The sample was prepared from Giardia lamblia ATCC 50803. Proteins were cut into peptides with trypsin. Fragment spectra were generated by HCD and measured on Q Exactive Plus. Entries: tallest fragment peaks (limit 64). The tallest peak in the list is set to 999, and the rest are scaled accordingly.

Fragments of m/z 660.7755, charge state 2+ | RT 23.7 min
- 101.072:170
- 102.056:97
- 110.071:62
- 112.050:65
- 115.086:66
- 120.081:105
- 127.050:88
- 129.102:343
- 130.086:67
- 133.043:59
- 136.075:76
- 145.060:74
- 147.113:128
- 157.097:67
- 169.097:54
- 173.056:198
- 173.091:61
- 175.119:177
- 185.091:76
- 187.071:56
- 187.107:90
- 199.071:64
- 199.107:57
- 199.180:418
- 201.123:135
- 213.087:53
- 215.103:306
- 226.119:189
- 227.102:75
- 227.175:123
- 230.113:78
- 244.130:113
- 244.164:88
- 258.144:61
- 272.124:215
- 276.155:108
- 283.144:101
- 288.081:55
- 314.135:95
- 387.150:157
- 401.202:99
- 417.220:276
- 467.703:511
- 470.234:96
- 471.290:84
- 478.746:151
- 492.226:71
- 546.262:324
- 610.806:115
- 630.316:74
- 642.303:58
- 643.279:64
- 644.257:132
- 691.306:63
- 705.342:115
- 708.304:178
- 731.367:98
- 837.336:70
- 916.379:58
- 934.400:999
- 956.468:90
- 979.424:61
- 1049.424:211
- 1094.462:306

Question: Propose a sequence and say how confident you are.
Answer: GDVDPESETDEK (prob. 0.99)

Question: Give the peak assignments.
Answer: 147.113 = y1, 276.155 = y2, 492.226 = y4, 708.304 = y6, 934.400 = y8, 467.703 = y8++, 1049.424 = y9, 173.056 = b2, 272.124 = b3, 387.150 = b4, 129.102 = y1-H2O, 130.086 = y1-NH3, 258.144 = y2-H2O, 145.060 = a2, 244.130 = a3, 314.135 = int PES, 102.056 = immonium E